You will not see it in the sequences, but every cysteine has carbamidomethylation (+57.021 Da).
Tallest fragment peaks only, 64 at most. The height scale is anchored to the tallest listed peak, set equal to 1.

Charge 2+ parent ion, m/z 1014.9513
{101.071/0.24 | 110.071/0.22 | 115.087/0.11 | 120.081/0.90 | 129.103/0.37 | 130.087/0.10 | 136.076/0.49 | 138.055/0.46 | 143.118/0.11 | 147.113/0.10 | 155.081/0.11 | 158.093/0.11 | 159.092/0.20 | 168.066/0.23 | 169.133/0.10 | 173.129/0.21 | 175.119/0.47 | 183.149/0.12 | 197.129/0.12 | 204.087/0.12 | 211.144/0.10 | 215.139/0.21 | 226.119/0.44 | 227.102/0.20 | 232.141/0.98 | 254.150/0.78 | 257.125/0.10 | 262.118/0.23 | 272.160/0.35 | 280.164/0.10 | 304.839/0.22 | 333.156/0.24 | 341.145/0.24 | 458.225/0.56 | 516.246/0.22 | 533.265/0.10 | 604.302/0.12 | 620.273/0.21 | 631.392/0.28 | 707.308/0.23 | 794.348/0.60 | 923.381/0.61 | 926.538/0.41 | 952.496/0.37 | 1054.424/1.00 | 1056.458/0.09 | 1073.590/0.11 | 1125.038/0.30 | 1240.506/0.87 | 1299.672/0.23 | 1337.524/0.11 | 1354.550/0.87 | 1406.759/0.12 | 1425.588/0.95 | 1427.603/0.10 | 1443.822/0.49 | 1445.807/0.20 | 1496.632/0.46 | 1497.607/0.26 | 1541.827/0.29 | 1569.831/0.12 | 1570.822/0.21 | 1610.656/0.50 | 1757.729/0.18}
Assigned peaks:
175.119	y1 +R
232.141	y2 +G
620.273	y5 +SWD
707.308	y6 +S
794.348	y7 +S
923.381	y8 +E
1054.424	y9 +M
1240.506	y10 +W
1354.550	y11 +N
1425.588	y12 +A
1610.656	y14 +NA
1757.729	y15 +F
272.160	b3 +ASL
533.265	b5 +FN
604.302	b6 +A
1496.632	b14
158.093	y1-NH3
1337.524	y11-NH3
254.150	b3-H2O
516.246	b5-NH3
257.125	internal NAA
262.118	internal FN
333.156	internal FNA
120.081	Imm-F
159.092	Imm-W
Plausible peptides:
* ASLFNAANWMESSSWDGR | high, 99%
Modified residues: none; Chemical formula: C88H125N25O29S; Calculated monoisotopic mass: 2027.8796 Da; Intensity explained: 56%; Protein: Hydroxymethylglutaryl-CoA synthase, mitochondrial (HMGCS2, P54868); Residues: 171-188; Species: Homo sapiens; Precursor neutral mass: 2027.888 Da; Residues whose order the peaks leave open: A1-L3, W15-D16

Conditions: Species of origin: Homo sapiens. The sample: material: liver tissue; method: LC-MS/MS, Q Exactive HF. Fragmentation was carried out by HCD.